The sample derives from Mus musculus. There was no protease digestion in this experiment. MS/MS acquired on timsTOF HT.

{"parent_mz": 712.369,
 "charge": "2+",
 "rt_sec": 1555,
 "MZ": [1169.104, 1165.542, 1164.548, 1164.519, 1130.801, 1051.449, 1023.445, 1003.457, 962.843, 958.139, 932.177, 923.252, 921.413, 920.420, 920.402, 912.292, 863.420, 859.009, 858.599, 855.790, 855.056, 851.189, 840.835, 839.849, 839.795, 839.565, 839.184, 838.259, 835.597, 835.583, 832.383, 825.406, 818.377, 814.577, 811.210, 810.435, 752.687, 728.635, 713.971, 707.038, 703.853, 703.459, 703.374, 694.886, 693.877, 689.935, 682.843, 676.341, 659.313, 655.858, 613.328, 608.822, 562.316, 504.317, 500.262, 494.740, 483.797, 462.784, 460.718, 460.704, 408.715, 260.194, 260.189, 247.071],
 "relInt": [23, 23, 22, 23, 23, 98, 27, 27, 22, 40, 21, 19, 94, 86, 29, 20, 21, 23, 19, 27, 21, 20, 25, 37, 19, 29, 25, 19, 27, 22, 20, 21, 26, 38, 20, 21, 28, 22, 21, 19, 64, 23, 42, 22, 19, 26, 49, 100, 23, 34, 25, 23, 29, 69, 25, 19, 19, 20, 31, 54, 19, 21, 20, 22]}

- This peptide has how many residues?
  The peptide has 11 residues.

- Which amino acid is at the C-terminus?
  Lysine (K)

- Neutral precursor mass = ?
  First m/z − 1.00728, then × 2: 1422.723 Da.

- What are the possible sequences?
  1) RQYLDEDMLLK - 90%

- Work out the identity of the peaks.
  260.19 y2
460.70 b7²⁺
504.32 y4
659.31 b5-NH3
676.34 b5
703.37 parent-H2O²⁺
703.85 parent-NH3²⁺
863.42 y7
920.42 b7
1051.45 b8
1164.55 b9
1165.54 b9 isotope

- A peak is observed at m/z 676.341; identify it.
  m/z 676.341 = b5; the first 5 residues (RQYLD), charge 1+.

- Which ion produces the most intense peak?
  At m/z 676.341: b5, corresponding to the first 5 residues (RQYLD), charge 1+.

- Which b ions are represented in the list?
  b5, b7, b8 and b9.

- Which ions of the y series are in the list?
  y2, y4 and y7.